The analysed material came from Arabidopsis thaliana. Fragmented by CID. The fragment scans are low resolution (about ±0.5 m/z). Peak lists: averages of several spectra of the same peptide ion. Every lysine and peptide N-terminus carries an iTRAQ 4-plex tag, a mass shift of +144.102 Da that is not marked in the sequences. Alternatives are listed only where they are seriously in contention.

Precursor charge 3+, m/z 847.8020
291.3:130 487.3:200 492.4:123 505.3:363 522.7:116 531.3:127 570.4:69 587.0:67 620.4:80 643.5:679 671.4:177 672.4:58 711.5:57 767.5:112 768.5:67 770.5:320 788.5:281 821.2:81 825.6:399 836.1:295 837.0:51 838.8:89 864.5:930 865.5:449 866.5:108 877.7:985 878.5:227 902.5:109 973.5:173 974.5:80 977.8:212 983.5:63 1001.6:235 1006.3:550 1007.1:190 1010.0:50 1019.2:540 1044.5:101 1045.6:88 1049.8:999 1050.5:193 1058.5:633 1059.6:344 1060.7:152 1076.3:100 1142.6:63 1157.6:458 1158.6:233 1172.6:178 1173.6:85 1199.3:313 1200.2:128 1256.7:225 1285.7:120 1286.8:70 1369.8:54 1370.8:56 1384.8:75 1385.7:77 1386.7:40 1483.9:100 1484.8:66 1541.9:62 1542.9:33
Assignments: y1 291.3; y3 505.3; y4 620.4; y5 767.5; y6 864.5; y7 1001.6; y8 1058.5; y9 1157.6; y10 1256.7; y11 1369.8; y16^2 877.7; y18^2 977.8; y19^2 1006.3; y20^2 1049.8; b4 531.3; b7 788.5; b9 902.5; b10 973.5; b11 1044.5; b11^2 522.7; b12 1172.6; b12^2 587.0; b13 1285.7; b13^2 643.5; b14 1384.8; b15 1483.9; b20^2 1019.2; y7-H2O 983.5; y21-H2O^2 1076.3; b7-H2O 770.5; b20-H2O^2 1010.0; y3-H2O or b10^2 487.3; b6-H2O or y19^3 671.4; y5 M+1 768.5; y6 M+1 865.5; b10 M+1 974.5; y8 M+1 1059.6; y9 M+1 1158.6; b12 M+1 1173.6; b13 M+1 1286.8; y11 M+1 1370.8; b14 M+1 1385.7; b15 M+1 1484.8
Putative peptide: DLASGTVGGAAQLVVGHPFDTIK
Confidence in the match: 0.99
Runners-up: n/a
Modified residues: only the fixed ones
Formula: C108[13C]6H185N29[15N]2O34
Share of listed intensity explained: 80%
From protein: Mitochondrial carnitine/acylcarnitine carrier-like protein (BOU, Q93XM7)
Organism: Arabidopsis thaliana